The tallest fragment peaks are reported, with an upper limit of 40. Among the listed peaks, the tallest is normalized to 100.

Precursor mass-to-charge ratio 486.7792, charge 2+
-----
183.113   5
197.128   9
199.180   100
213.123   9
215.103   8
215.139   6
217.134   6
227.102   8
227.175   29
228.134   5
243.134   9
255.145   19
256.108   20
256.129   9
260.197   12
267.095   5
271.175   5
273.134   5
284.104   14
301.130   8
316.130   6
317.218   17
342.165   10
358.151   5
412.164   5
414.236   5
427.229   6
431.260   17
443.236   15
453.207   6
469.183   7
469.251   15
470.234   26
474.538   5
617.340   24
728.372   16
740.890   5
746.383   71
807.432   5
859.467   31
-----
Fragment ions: a2 = 199.180; int(LE-28) = 215.139; b2 = 227.175; int(LE) = 243.134; y2 = 260.197; int(WN-28) = 273.134; int(WN) = 301.130; int(EW) = 316.130; y3 = 317.218; int(WNG) = 358.151; y4-17 = 414.236; y4 = 431.260; y5 = 617.340; y6-18 = 728.372; y6 = 746.383; y7 = 859.467
Putative peptide: LLEWNGLK
Reliability: high, 99%
Not ruled out: none found
Formula: C46H73N11O12; Bonds covered: 6 of 7; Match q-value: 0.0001; Protein: Penicillin-binding protein 3 (ftsI, Q8KGC8); Protein positions: 605-612; Taxon: Chlorobaculum tepidum; Residues whose order the peaks leave open: L7-K8

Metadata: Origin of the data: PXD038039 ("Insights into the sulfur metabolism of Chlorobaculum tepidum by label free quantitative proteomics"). Sample: Chlorobaculum tepidum TLS. Recorded for this sample: material: whole cell lysate; time: 40 hours post incubation. Protease used: trypsin. Acquired with HCD fragmentation.